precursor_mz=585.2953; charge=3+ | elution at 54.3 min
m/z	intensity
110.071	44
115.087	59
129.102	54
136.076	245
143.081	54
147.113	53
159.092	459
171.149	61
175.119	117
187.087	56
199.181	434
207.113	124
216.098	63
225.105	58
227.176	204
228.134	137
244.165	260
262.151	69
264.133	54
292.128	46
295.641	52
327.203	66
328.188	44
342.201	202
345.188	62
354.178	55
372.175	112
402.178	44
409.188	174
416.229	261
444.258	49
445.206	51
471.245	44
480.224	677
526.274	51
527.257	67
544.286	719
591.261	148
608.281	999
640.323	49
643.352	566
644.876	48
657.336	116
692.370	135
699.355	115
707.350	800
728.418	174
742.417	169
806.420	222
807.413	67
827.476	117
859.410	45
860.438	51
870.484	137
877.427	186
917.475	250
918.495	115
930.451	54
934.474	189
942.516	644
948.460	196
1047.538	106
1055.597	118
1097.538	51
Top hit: AAWSQLYGAVVQAM[+15.9949]SR
Estimated probability: 99%
Modified residues: oxidation on M14
Elemental formula: C77H120N22O23S
Calculated mass: 1752.8617 Da
Mass error: +1.3 ppm
Source protein: Neuroglobin (NGB, Q9NPG2)
Precursor neutral mass: 1752.864 Da
Interpreted peaks:
y5 608.281
y6 707.350
y5-CH4SO 544.286
y4 480.224
y6-CH4SO 643.352
immonium W 159.092
immonium Y 136.076
y7 806.420
b9 948.460
y9 934.474
b8 877.427
y3 409.188
y7-CH4SO 742.417
y5-NH3 591.261
y9-CH4SO 870.484
VQ internal 228.134
y1 175.119
b6 657.336
b10 1047.538
y2 262.151
VVQ internal 327.203
SQ internal 216.098
y3-CH4SO 345.188
a2 115.087
y6(2+) 354.178
b9-H2O 930.451
b2 143.081
y5-H2O(2+) 295.641
y8-NH3 860.438
y10 1097.538
YGA internal 292.128
b8-H2O 859.410
WSQ internal 402.178
Probable second peptide in the scan: ILDVLEEIPK, charge 2, m/z 584.85; its peaks: y1 147.113, b2 227.176, y2 244.165, b3 342.201, y6 728.418, y8 942.516, y9 1055.597

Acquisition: The sample analysed here came from Homo sapiens. For digestion, trypsin was used. How were the ions fragmented? By HCD.